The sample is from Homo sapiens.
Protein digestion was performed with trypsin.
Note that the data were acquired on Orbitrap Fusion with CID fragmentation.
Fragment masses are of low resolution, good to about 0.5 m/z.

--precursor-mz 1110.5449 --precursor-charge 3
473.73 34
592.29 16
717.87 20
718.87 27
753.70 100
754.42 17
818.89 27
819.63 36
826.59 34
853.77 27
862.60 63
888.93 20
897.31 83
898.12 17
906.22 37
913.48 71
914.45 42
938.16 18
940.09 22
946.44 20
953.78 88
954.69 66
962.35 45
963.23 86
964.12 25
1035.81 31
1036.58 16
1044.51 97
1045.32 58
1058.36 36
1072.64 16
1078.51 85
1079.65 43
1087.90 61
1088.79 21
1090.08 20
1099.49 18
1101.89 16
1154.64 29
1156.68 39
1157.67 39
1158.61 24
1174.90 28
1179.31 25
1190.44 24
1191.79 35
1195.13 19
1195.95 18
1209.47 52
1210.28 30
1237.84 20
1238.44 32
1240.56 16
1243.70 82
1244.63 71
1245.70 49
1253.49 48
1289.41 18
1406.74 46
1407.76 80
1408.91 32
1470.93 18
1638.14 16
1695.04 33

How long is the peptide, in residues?
Its length is 26 residues.

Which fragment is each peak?
y6 = 592.29 | b8++ = 717.87 | b9++ = 753.70 | b10++ = 818.89 | y8 = 826.59 | b11++ = 862.60 | b12++ = 906.22 | y9 = 913.48 | y9 iso1 = 914.45 | b4 = 946.44 | b13++ = 962.35 | b14++ = 1044.51 | b15++ = 1087.90 | y10 = 1099.49 | y11 = 1156.68 | b17++ = 1209.47 | y12 = 1243.70 | y12 iso1 = 1244.63 | y13 = 1406.74 | b22++ = 1470.93

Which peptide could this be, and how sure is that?
(+229.16)-K(+229.16)EDDFLNNAMSSLYSGWSSFTTGASR
Est. probability: 99%

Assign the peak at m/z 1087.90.
The peak at m/z 1087.90 comes from b15++, that is, the first 15 residues (KEDDFLNNAMSSLYS), charge 2+.

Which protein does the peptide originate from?
ADP-ribosylation factor GTPase-activating protein 1 (ARFGAP1, Q8N6T3), residues 195 to 220.

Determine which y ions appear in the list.
y6, y8, y9, y10, y11, y12 and y13.